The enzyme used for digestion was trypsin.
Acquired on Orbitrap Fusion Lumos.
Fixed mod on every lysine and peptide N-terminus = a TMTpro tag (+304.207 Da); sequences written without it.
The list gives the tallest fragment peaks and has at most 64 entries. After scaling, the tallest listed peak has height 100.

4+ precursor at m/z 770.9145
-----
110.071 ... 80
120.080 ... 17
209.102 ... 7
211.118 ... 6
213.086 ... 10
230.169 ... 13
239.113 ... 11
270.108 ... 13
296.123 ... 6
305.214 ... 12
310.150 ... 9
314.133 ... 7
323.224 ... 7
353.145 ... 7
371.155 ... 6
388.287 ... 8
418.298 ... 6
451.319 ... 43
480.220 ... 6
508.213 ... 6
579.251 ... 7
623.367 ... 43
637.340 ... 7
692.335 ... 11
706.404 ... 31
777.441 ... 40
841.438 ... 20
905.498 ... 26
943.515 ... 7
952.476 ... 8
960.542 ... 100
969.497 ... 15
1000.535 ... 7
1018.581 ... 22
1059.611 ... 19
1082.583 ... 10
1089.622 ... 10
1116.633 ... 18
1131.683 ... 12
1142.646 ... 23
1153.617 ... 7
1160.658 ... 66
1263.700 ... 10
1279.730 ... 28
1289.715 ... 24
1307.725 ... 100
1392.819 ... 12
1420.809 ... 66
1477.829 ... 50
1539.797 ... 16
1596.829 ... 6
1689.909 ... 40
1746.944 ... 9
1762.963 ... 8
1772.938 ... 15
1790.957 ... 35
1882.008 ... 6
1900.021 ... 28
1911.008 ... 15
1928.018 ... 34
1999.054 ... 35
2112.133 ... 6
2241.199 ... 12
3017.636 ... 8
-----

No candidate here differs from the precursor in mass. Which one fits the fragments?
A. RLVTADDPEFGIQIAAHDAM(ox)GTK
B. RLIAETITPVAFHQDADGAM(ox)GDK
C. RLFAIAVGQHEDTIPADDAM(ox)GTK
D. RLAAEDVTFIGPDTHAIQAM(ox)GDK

Final answer: D, RLAAEDVTFIGPDTHAIQAM(ox)GDK. Ion types: b and y; matched: 2 for A, 3 for B, 1 for C and 18 for D.

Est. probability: 0.99
Fragment annotation: 451.319 y1, 623.367 y3, 841.438 y5, 969.497 y6, 1082.583 y7, 1153.617 y8, 323.224 b3 2+, 960.542 b6, 1059.611 b7, 1160.658 b8, 1307.725 b9, 1420.809 b10, 1477.829 b11, 1689.909 b13, 1790.957 b14, 1928.018 b15, 1999.054 b16, 2112.133 b17, 706.404 y4-CH4SO, 777.441 y5-CH4SO, 905.498 y6-CH4SO, 952.476 y6-NH3, 1018.581 y7-CH4SO, 1089.622 y8-CH4SO, 1539.797 y12-CH4SO, 1596.829 y13-CH4SO, 943.515 b6-NH3, 1142.646 b8-H2O, 1289.715 b9-H2O, 1772.938 b14-H2O, 1279.730 a9, 1392.819 a10, 1762.963 a14, 1900.021 a15, 209.102 HA internal, 211.118 TH-CO internal, 213.086 PD internal, 239.113 TH internal, 270.108 GPD internal, 296.123 PDT-H2O internal, 310.150 THA internal, 314.133 PDT internal, 371.155 GPDT internal, 110.071 imm H, 120.080 imm F, 305.214 tag ion